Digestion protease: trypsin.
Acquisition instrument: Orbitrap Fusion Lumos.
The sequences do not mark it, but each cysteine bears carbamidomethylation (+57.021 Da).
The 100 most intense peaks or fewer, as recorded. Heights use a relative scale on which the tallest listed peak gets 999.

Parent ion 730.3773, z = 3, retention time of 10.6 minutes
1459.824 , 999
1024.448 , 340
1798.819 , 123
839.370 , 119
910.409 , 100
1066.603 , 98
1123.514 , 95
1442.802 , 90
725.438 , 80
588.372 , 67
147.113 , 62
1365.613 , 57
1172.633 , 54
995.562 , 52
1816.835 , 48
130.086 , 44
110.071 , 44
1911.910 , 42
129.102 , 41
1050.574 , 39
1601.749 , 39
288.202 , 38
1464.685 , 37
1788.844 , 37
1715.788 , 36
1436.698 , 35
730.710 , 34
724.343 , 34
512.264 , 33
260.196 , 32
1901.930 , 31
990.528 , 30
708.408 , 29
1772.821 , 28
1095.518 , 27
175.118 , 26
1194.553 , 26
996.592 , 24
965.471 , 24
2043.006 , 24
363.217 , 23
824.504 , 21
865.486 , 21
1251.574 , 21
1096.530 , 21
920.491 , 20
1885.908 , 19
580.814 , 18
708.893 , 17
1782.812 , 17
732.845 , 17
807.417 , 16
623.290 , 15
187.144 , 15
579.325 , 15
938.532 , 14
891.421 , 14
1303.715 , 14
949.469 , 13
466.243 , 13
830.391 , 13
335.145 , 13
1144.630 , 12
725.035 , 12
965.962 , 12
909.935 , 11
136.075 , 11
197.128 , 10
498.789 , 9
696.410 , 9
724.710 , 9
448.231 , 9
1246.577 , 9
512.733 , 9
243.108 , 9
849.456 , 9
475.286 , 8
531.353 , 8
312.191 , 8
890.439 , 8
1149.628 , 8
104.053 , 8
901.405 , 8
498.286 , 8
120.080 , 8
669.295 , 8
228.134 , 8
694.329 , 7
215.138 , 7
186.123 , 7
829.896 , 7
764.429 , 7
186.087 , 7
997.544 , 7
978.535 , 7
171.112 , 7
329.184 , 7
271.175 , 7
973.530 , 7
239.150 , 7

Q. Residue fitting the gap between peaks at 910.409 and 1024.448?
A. Measured gap 114.039 versus residue mass 114.043: a match to asparagine (N).

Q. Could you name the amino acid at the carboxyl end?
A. K, lysine.

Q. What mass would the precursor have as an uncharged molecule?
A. Multiplying (m/z − 1.00728) by 3 gives a neutral mass of 2188.110 Da.

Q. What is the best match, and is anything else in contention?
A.
- [-17.0265]-QIMRPDDANVAGNVHGGTILK, probability 0.99

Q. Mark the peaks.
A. 147.113 = y1 +K | 260.196 = y2 +L | 187.144 = y3++ +I | 531.353 = y5 +GT | 588.372 = y6 +G | 725.438 = y7 +H | 363.217 = y7++ | 824.504 = y8 +V | 938.532 = y9 +N | 995.562 = y10 +G | 498.286 = y10++ | 1066.603 = y11 +A | 512.264 = b4 | 724.343 = b6 +PD | 839.370 = b7 +D | 910.409 = b8 +A | 1024.448 = b9 +N | 512.733 = b9++ | 1123.514 = b10 +V | 1194.553 = b11 +A | 1251.574 = b12 +G | 1365.613 = b13 +N | 1464.685 = b14 +V | 732.845 = b14++ | 1601.749 = b15 +H | 829.896 = b16++ +G | 1715.788 = b17 +G | 1816.835 = b18 +T | 965.471 = b19++ +I | 2043.006 = b20 +L | 129.102 = y1-H2O | 130.086 = y1-NH3 | 708.408 = y7-NH3 | 978.535 = y10-NH3 | 1798.819 = b18-H2O | 1911.910 = b19-H2O | 197.128 = a2 | 1095.518 = a10 | 1436.698 = a14 | 1788.844 = a18 | 171.112 = internal-VA | 186.087 = internal-AN | 215.138 = internal-TI | 228.134 = internal-VAG | 243.108 = internal-AGN | 329.184 = internal-GGTI | 104.053 = Imm-M | 110.071 = Imm-H | 498.789 = y10++ M+1 | 830.391 = b16++ M+1 | 1096.530 = a10 M+1

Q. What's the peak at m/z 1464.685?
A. Ion: b14. m/z: 1464.685. Corresponds to the first 14 residues (QIMRPDDANVAGNV), charge 1+.

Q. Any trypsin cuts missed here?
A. Zero missed sites.

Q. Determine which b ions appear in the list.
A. b4, b6, b7, b8, b9, b10, b11, b12, b13, b14, b15, b16, b17, b18, b19 and b20.

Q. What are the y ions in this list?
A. y1, y2, y3, y5, y6, y7, y8, y9, y10 and y11.